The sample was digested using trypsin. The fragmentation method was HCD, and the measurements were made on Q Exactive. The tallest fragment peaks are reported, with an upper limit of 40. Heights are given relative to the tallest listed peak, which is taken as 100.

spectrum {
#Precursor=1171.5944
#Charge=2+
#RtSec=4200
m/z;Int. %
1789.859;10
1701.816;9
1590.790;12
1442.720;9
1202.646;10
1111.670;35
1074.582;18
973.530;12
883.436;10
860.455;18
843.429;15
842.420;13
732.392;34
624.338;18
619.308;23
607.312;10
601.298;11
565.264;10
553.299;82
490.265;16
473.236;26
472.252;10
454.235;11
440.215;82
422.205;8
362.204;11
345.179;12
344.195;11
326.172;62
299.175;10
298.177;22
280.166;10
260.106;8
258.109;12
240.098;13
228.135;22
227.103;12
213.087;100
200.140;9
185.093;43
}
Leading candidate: [Delta:H(2)C(2)]-DALNLAQMQEQTLQLEQQSK
Confidence in the match: 90%
Also possible: none
Modified residues: an acetaldehyde adduct on the N-terminus
Theoretical neutral mass: 2341.1584 Da
Mass error: +6.8 ppm
Share of listed intensity explained: 89%
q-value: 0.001
Neutral mass: 2341.174 Da
Explained peaks: a2 185.093, int. LN-CO 200.140, b2 213.087, int. LN 228.135, int. QE-H2O 240.098, int. QE 258.109, int. QM 260.106, a3 298.177, int. ALN 299.175, b3 326.172, y3-H2O 344.195, y3-NH3 345.179, y3 362.204, b4-H2O 422.205, b4 440.215, y4-H2O 472.252, y4-NH3 473.236, y4 490.265, b5 553.299, y5-H2O 601.298, b6-NH3 607.312, y5 619.308, b6 624.338, y6 732.392, y7-NH3 843.429, y7 860.455, b8 883.436, y8 973.530, y9 1074.582, y10 1202.646, y12-NH3 1442.720, y13 1590.790, y14-NH3 1701.816